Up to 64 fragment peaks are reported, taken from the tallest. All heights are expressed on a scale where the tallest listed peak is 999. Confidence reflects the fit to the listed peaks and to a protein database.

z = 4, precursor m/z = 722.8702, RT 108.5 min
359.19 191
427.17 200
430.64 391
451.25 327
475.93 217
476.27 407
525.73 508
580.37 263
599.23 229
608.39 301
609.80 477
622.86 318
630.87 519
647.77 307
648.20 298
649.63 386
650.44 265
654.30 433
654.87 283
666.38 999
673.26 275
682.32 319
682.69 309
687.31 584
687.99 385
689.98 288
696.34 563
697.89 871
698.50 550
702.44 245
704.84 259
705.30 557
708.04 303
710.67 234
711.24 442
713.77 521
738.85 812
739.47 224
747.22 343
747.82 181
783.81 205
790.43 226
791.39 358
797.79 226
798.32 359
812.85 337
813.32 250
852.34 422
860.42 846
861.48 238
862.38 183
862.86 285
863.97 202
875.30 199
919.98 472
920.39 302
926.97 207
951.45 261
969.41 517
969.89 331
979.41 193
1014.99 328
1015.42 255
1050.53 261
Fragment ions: 580.37 is a3; 608.39 is b3; 654.30 is y11²⁺; 697.89 is y12²⁺; 747.82 is b11²⁺ or y13²⁺; 791.39 is b12²⁺; 798.32 is y14²⁺; 852.34 is b5; 860.42 is y7; 861.48 is y7 isotope; 862.86 is y15²⁺; 919.98 is y16²⁺; 951.45 is b6; 969.41 is y17²⁺; 979.41 is b15²⁺; 1014.99 is b16²⁺; 1050.53 is b7
Assignment: (tmtpro)-GVFEDVVDETVSYVNAPLFAQER, 0.99
Modified residues: a TMTpro tag on the N-terminus
Matched intensity: 29%
Cleavages seen: 10 of 22
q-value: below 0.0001
Measured neutral mass: 2887.452 Da
Order not shown by the fragments: G1-F3, E4-D5, T10-V11, Y13-N15, P17-R23

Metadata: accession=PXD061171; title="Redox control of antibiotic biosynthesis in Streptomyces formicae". Organism(s): Streptomyces formicae. The sample: material: whole-cell biomass; medium: SFM agar; time: 5 days growth. Protease for the digest: trypsin. Precursors were fragmented using CID; instrument: Orbitrap Eclipse. Fragment tolerance: 0.5 m/z.